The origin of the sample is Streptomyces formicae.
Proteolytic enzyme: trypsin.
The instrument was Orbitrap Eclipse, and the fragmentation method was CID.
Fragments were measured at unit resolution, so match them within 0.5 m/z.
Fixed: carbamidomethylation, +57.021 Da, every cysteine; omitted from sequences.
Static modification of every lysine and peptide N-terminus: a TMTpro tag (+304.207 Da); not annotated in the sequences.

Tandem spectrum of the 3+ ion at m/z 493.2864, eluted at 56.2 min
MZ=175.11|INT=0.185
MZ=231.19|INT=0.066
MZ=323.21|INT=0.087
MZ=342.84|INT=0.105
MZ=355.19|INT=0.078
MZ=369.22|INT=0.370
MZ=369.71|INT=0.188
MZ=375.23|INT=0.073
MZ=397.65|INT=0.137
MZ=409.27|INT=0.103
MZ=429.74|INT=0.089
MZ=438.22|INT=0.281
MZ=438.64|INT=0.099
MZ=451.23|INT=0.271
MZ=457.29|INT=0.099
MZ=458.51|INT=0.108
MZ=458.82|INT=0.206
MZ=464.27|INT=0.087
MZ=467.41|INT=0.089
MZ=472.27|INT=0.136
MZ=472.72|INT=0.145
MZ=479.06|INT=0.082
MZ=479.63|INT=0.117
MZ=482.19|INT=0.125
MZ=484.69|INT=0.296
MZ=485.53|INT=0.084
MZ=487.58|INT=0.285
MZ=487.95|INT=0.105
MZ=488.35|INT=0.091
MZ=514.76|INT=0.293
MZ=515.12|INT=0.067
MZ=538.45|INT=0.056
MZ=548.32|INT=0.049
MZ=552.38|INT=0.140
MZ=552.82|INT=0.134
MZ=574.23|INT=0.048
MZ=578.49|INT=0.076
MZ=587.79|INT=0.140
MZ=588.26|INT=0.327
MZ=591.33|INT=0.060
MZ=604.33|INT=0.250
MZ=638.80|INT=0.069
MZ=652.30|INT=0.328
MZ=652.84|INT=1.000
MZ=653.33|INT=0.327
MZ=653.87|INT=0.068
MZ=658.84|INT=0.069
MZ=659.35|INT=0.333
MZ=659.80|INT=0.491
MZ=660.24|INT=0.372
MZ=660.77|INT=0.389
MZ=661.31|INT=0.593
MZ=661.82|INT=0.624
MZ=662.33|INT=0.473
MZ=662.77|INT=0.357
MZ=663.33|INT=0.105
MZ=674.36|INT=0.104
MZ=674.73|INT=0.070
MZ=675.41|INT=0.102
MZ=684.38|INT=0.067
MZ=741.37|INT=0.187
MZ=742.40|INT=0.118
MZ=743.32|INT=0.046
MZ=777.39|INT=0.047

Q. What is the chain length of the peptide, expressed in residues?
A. It has 10 residues.

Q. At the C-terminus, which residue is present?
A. Arginine (R).

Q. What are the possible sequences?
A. RFEGPVLAER [99%]

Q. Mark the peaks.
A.
y1 175.11
b1(2+) 231.19
y6(2+) 342.84
b3(2+) 369.22
y3 375.23
b7(2+) 552.38
b8(2+) 588.26
b2-NH3 591.33
b9(2+) 652.84
y6 684.38
y7 741.37
b4-NH3 777.39

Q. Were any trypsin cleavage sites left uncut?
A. The enzyme failed to cut after R1, giving a count of 1.

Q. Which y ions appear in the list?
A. y1, y3, y6 and y7.

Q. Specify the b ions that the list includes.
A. b1, b3, b7, b8 and b9.

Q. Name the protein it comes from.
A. Putative DNA-binding protein (KY5_5984c, A0A291QHC9), residues 87 to 96; it is shared, with other genes numbering 1.